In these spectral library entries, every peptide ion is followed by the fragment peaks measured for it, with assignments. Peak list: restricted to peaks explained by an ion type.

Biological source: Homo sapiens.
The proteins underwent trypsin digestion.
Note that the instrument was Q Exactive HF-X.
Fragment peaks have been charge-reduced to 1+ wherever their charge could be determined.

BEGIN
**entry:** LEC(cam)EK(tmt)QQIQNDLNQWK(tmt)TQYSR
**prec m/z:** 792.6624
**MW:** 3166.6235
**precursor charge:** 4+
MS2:
101.0712,10.3 (Q immonium)
102.0552,7.1 (E immonium)
133.0433,18.6 (C(cam) immonium)
136.0761,7.8 (Y immonium)
175.1195,10.0 (y1)
215.1397,21.4 (a2)
230.1710,100.0 (tag ion)
243.1347,12.3 (b2)
403.1660,4.3 (b3)
889.4659,6.3 (b5)
1017.5262,6.5 (b6)
1145.5881,4.6 (b7)
1197.6617,7.4 (y7)
1439.7623,9.0 (y9)
1552.8490,18.7 (y10)
1667.8754,6.8 (y11)
1892.9539,14.3 (y13-NH3)
END
Conf.: 99%